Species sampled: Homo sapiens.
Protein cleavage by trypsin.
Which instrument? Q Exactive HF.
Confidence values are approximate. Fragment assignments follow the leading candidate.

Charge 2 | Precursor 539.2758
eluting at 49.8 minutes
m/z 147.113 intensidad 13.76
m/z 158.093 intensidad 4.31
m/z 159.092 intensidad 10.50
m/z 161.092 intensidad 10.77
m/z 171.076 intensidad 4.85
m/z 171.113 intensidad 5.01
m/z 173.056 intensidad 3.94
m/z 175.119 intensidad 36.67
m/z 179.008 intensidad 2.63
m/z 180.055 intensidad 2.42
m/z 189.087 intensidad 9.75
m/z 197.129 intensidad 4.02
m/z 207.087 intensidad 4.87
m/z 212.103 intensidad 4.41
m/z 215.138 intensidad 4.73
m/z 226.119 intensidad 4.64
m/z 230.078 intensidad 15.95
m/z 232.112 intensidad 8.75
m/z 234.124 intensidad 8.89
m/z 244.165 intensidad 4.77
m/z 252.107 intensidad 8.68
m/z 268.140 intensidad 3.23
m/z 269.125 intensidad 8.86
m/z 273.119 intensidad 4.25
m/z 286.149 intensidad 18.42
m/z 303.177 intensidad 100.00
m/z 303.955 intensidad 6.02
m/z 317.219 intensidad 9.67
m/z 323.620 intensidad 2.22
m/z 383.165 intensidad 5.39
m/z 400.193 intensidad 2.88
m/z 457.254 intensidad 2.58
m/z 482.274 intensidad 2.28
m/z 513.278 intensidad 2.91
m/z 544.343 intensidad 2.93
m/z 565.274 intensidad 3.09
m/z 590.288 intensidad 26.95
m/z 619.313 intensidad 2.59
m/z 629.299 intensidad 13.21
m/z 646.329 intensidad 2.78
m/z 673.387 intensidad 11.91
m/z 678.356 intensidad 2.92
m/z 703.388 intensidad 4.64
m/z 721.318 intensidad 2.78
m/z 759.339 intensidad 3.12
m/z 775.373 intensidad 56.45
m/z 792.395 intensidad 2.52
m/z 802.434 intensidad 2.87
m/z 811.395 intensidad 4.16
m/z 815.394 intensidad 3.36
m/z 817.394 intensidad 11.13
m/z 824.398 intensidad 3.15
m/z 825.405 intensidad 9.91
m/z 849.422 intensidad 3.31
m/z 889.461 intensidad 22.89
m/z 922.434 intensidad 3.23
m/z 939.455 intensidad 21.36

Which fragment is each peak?
y1	175.119
y2	303.177
y4	565.274
y5	678.356
y6	792.395
b2	286.149
b3	400.193
b4	513.278
b6	775.373
y1-NH3	158.093
b2-H2O	268.140
b2-NH3	269.125
b3-NH3	383.165

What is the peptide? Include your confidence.
ERNIFDQR
Match probability: 99%
Other candidates: -

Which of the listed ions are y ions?
y1, y2, y4, y5 and y6.

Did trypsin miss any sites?
1: after R2.